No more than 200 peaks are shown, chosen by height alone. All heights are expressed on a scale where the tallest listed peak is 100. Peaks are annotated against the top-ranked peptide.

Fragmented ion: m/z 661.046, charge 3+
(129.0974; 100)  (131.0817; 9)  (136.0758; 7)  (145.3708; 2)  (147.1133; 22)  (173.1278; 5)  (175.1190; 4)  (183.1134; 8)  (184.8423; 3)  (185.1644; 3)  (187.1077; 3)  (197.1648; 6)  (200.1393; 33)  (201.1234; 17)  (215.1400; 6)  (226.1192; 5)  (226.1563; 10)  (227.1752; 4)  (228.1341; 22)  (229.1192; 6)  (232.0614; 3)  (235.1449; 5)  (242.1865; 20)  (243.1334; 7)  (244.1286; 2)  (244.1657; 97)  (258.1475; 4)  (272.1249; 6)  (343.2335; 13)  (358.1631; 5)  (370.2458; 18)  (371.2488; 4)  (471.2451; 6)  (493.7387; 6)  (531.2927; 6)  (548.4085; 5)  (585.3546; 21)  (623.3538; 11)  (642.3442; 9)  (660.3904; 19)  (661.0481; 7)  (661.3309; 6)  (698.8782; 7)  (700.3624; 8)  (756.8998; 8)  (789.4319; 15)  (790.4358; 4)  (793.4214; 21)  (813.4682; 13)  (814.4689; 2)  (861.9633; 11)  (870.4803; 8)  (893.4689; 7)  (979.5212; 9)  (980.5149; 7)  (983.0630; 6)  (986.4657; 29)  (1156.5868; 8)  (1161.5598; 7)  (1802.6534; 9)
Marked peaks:
y(1): 147.1133
b(4)-H2O 2+: 226.1563
b(2): 242.1865
y(2): 244.1657
y(3): 343.2335
b(3): 370.2458
b(3) M+1: 371.2488
internal DILE: 471.2451
y(5): 585.3546
y(16) 3+: 623.3538
b(11) 2+: 642.3442
precursor 3+: 661.0481
b(12) 2+: 698.8782
y(12) 2+: 700.3624
y(13) 2+: 756.8998
y(7): 813.4682
y(7) M+1: 814.4689
y(15)-NH3 2+: 861.9633
y(15) 2+: 870.4803
y(10): 1156.5868
Call: LKQVLDKDEVDILEVPK - very strong
Modifications: none
Formula: C89H153N21O29
Monoisotopic mass: 1980.1143 Da
Cleavages seen: 12 of 16
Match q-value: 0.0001
Precursor neutral mass: 1980.116 Da
Order not shown by the fragments: D6-K7, D8-V10, L13-E14

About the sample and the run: Organism: Plasmodium falciparum 3D7. The sample: strain: 3D7; material: schizont-stage parasites (saponin-lysed infected erythrocytes); treatment: vehicle (DMSO); time: 11 hours labelling, 34 to 45 hours post-invasion; medium: RPMI 1640 with Albumax II; extract: YnMyr-labelled proteins, neutravidin enriched. The proteins underwent trypsin digestion. MS instrument: Q Exactive.